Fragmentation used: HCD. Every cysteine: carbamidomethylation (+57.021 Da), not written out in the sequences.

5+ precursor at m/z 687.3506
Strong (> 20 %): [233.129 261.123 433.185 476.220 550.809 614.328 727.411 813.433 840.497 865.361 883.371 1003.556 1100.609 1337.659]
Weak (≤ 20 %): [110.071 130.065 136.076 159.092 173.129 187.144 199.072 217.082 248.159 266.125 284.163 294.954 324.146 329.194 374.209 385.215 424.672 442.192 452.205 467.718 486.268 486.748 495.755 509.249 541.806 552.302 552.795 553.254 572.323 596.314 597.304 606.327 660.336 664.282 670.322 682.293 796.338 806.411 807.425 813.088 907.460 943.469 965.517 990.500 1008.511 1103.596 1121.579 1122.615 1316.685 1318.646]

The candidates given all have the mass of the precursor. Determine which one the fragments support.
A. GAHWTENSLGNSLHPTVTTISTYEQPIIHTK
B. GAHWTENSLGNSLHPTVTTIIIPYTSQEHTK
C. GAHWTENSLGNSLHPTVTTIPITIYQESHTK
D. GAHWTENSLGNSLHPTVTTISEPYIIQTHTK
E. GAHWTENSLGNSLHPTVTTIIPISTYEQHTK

Candidate D. b and y ions matched to peaks: 11 for A, 11 for B, 11 for C, 18 for D and 11 for E.

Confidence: 99%
Ion assignments: 248.16 y2; 385.22 y3; 486.27 y4; 614.33 y5; 727.41 y6; 840.50 y7; 1003.56 y8; 1100.61 y9; 550.81 y9++; 1316.69 y11; 813.09 y22+++; 266.13 b3; 452.21 b4; 553.25 b5; 682.29 b6; 796.34 b7; 883.37 b8; 442.19 b8++; 596.31 y5-H2O; 597.30 y5-NH3; 541.81 y9-H2O++; 606.33 y10-H2O++; 807.43 y14-H2O++; 664.28 b6-H2O; 865.36 b8-H2O; 433.19 b8-H2O++; 199.07 internal SE-H2O; 217.08 internal SE; 233.13 internal PY-CO; 261.12 internal PY; 324.15 internal HW; 374.21 internal PYI; 110.07 immonium H; 136.08 immonium Y; 159.09 immonium W